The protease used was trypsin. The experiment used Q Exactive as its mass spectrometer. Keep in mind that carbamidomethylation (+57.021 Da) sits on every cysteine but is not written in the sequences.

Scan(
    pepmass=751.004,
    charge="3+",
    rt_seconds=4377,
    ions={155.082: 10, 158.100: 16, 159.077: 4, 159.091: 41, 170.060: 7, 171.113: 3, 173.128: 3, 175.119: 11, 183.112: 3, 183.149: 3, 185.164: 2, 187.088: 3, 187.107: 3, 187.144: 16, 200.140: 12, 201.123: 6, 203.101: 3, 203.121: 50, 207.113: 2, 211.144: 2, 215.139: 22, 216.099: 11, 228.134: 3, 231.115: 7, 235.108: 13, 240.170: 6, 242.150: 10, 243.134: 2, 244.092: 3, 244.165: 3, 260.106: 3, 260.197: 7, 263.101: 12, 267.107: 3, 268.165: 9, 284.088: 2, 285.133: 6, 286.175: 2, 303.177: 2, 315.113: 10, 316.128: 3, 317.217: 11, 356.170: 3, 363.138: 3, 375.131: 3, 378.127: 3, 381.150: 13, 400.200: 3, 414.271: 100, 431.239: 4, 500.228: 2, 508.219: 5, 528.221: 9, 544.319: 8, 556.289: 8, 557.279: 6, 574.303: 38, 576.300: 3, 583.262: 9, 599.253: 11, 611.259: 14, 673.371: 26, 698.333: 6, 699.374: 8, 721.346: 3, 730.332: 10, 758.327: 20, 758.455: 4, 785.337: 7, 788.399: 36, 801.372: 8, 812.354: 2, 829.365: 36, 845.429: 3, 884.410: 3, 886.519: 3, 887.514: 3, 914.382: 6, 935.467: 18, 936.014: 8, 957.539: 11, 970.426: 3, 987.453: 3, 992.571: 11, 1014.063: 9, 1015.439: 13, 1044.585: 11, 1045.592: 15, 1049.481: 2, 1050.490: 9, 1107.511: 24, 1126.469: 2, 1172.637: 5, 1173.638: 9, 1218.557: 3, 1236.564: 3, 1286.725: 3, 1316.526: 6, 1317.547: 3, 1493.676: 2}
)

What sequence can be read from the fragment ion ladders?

Precursor m/z 751.004, charge 3+, neutral mass 2249.990 Da.

The y series goes from the C-terminus, and its starting value is water plus a proton (19.018):
y2 260.197: +241.179 = a gap that fits K + L/I (order open)
y3 317.217: +57.020 = G
y4 414.271: +97.054 = P
y5 574.303: +160.032 = C(+57.02)
y6 673.371: +99.068 = V
y7 788.399: +115.028 = D
y8 935.467: +147.068 = F
y9 1050.490: +115.023 = D
y10 1107.511: +57.021 = G
y11 1236.564: +129.053 = E
y13 1493.676: +257.112 = a gap that fits A + W, or E + Q (order open)
From the final y ion to the whole peptide (MH+): 757.32 = an unread stretch

b series from the N-terminal end, starting value H+ (1.007):
b2 231.115: +230.108 = a gap that fits E + T, or M + V (order open)
b ion 611.259: +380.144 = an unread stretch
b ion 758.327: +147.068 = F
b ion 829.365: +71.038 = A
b ion 1015.439: +186.074 = W
b ion 1316.526: +301.087 = a gap that fits D + W (order open)

These singly charged ions give only part of the sequence: [gap 230.108][gap 380.144]FAWEGDFDVCPG[gap 241.179].

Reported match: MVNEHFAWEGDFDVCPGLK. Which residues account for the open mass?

230.108: MV, 230.109 by calculation
380.144: NEH, 380.144 by calculation
241.179: LK, 241.179 by calculation
The peptide's calculated mass is 2249.987 Da.

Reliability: near certain, 99%
Peak assignments: 260.197 = y2 | 317.217 = y3 | 414.271 = y4 | 574.303 = y5 | 673.371 = y6 | 788.399 = y7 | 935.467 = y8 | 1050.490 = y9 | 1107.511 = y10 | 1236.564 = y11 | 1493.676 = y13 | 231.115 = b2 | 611.259 = b5 | 758.327 = b6 | 829.365 = b7 | 1015.439 = b8 | 508.219 = b8^2+ | 1316.526 = b11 | 557.279 = y5-NH3 | 1218.557 = y11-H2O | 812.354 = b7-NH3 | 1126.469 = b9-H2O | 203.121 = a2 | 583.262 = a5 | 730.332 = a6 | 801.372 = a7 | 987.453 = a8 | 155.082 = internal-PG | 171.113 = internal-GL | 216.099 = internal-NE-CO | 235.108 = internal-DF-CO | 244.092 = internal-NE | 260.106 = internal-VC | 263.101 = internal-DF | 267.107 = internal-EH | 268.165 = internal-PGL | 285.133 = internal-HF | 315.113 = internal-CPG | 316.128 = internal-WE | 356.170 = internal-HFA | 363.138 = internal-NEH-H2O | 375.131 = internal-DVC | 378.127 = internal-DFD | 381.150 = internal-NEH | 528.221 = internal-NEHF | 159.091 = immonium W